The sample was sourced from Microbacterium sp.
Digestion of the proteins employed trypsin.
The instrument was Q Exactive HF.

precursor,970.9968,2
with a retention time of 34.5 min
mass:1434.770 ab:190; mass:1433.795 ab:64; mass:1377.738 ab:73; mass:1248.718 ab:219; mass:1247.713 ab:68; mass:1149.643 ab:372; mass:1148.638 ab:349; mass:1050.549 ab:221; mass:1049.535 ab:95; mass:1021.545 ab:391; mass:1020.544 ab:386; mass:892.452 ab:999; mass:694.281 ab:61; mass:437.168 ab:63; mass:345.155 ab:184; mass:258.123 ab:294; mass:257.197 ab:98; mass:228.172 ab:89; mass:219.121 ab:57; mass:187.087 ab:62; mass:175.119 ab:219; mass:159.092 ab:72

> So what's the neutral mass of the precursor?
The calculation (m/z − 1.00728) × 2 returns 1939.979 Da.

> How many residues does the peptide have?
Number of residues: 16.

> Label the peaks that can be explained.
892.452 (y7) | 1021.545 (a9) | 1020.544 (y8) | 1149.643 (y9 isotope) | 1148.638 (y9) | 258.123 (b2) | 175.119 (y1) | 345.155 (b3) | 257.197 (int. KK) | 1049.535 (b9) | 228.172 (int. VK) | 159.092 (Imm-W) | 1247.713 (y10) | 437.168 (int. SYGE) | 694.281 (b6)

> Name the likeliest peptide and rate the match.
AWSYGEVKKPETINYR
Match confidence: confident

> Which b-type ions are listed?
b2, b3, b6 and b9.

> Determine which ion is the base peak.
m/z 892.452 represents y7, namely the last 7 residues (PETINYR), charge 1+.

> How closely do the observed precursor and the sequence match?
Calc. m/z 970.9969, error -0.1 ppm.